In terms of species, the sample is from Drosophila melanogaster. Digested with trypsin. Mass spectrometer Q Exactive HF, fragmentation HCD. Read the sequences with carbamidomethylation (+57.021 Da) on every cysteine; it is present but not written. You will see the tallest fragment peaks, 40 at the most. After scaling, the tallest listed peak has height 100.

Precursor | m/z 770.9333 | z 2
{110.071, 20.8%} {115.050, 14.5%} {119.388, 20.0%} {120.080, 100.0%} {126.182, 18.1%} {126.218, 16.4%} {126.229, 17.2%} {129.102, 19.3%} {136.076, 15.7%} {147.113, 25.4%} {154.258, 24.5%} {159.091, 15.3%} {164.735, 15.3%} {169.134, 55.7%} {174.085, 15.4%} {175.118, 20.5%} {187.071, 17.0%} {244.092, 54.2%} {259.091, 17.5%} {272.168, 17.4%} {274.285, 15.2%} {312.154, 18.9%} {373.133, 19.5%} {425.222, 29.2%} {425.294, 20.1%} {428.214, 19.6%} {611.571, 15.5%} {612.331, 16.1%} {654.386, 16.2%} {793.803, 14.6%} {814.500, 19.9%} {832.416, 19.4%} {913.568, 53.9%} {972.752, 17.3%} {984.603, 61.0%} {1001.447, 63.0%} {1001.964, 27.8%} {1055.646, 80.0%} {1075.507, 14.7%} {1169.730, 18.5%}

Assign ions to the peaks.
y1 (147.11), y8 (814.50), y9 (913.57), y10 (984.60), y11 (1055.65), b2 (115.05), b3 (244.09), b4 (373.13), y1-H2O (129.10)

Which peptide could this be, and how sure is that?
- GGEELAAVDAAILLAK (99%)

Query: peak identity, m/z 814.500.
The annotation at m/z 814.500 is y8, which stands for the last 8 residues (DAAILLAK), charge 1+.

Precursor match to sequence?
Theoretical m/z 770.9327; mass error +0.8 ppm.